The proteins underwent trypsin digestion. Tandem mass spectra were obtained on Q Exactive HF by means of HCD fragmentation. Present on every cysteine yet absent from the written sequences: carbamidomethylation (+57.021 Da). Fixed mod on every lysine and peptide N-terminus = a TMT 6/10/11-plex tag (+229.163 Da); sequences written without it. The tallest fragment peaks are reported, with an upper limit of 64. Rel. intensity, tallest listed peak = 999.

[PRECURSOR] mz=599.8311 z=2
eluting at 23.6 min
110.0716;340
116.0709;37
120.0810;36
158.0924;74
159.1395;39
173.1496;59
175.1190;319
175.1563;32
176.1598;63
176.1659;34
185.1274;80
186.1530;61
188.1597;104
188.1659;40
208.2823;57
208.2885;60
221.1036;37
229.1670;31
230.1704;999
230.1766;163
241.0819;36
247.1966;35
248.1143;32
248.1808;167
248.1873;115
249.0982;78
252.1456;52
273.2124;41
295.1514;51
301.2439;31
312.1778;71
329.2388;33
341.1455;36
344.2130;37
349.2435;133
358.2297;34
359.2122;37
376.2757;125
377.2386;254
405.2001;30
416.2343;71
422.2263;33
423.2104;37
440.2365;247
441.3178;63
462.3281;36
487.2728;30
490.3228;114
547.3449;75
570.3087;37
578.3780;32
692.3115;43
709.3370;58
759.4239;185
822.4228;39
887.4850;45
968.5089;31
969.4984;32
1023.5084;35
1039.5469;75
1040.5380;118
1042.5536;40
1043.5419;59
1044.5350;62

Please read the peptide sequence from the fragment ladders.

The 2+ precursor ion, m/z 599.8311, has neutral mass 1197.648 Da.

y ladder, starting at 19.018 for water plus a proton, read from the C-terminus:
y1 175.1190: +156.1012 = R
y2 312.1778: +137.0588 = H
y3 440.2365: +128.0587 = Q
y? 709.3370: +269.1005 = a gap that this step does not resolve
y? 822.4228: +113.0858 = L/I
MH+ exceeds the last y ion by 376.23, corresponding to F with the terminal +229.16

b ladder from the N-terminus, baseline proton = 1.007:
b1 377.2386: +376.2313 = F with the terminal +229.16
b2 490.3228: +113.0842 = L/I
b3 547.3449: +57.0221 = G
b5 759.4239: +212.0790 = possibly D + P (order not shown)
b6 887.4850: +128.0611 = Q
Delta mass, final b ion to full peptide (MH+ minus water): 293.16 = possibly H + R (order not shown)

Reading, N- to C-terminus: FLG[212.0790]QHR (unresolved stretches are given as masses). Mass does not tell L from I, so L stands for either.

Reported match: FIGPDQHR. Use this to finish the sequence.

PD accounts for the 212.0790 gap (calc. 212.080).
The whole peptide comes to 1197.646 Da, against 1197.648 measured.

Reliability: very high, 99%
What each peak is: intact tag (230.17) | immonium H (110.07) | y1 (175.12) | b1 (377.24) | y3 (440.24) | b5 (759.42) | a1 (349.24) | b2 (490.32) | b3 (547.34) | y1-NH3 (158.09) | y2 (312.18) | y6 (709.34) | y2-NH3 (295.15) | b6 (887.49) | y6-NH3 (692.31) | y7 (822.42) | y3-NH3 (423.21) | immonium F (120.08) | a2 (462.33) | internal-PDQ (341.15) | y3-H2O (422.23)